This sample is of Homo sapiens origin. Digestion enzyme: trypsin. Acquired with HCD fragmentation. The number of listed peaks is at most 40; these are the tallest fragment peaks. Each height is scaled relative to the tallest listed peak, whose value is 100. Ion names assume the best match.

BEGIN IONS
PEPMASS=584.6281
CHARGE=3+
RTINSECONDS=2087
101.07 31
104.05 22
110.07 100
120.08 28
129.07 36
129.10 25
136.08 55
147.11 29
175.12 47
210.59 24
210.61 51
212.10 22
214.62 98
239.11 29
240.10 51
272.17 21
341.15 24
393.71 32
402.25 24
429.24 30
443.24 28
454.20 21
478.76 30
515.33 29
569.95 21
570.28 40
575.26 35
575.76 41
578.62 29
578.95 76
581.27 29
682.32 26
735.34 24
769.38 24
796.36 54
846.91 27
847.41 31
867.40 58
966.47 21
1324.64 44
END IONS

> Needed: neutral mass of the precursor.
Subtract 1.00728 from the m/z and multiply the result by 3: 1750.862 Da.

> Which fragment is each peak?
imm(Q) 101.07, imm(M) 104.05, y1 175.12, b3(2+) 214.62, b6(2+) 393.71, b7(2+) 443.24, b8(2+) 478.76, precursor-H2O(3+) 578.62, precursor-NH3(3+) 578.95, y5 581.27, y6 682.32, b6-NH3 769.38, y7 796.36, y8 867.40, y9 966.47, y12 1324.64

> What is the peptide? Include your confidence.
RRDVMQVANTTMSSR
Conf.: confident
Alternative assignments: nothing close